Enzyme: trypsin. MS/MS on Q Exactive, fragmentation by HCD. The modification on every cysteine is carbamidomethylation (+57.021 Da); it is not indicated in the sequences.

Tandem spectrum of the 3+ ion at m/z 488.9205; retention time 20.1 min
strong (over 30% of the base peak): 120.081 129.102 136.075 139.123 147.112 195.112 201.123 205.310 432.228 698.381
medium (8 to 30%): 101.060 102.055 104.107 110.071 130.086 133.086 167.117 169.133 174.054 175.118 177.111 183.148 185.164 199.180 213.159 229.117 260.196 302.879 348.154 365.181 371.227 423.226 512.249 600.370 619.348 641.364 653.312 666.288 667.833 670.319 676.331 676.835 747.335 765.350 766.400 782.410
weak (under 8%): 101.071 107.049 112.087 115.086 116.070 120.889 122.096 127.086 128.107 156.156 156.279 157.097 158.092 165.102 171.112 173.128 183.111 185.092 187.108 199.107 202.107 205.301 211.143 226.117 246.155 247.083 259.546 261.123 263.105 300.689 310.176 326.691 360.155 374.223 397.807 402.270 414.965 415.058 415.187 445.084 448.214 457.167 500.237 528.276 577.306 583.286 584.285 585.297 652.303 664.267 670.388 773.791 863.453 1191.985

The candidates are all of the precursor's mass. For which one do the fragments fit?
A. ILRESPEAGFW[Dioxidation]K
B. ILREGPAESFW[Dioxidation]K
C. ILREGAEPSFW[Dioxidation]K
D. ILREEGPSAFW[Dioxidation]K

Result: D, ILREEGPSAFW[Dioxidation]K. Number of matched b and y ions: 4 for A, 4 for B, 4 for C and 8 for D.

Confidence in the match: fairly confident
Fragment annotation: 102.055 = immonium E; 112.087 = immonium R-NH3; 120.081 = immonium F; 129.102 = y1-H2O; 130.086 = y1-NH3; 147.112 = y1; 199.180 = a2; 348.154 = y2-NH3; 365.181 = y2; 512.249 = y3; 528.276 = int. LREE; 583.286 = y4; 641.364 = b5; 652.303 = y5-H2O; 670.319 = y5; 670.388 = a6; 676.331 = y11²⁺; 676.835 = y11²⁺ iso1; 698.381 = b6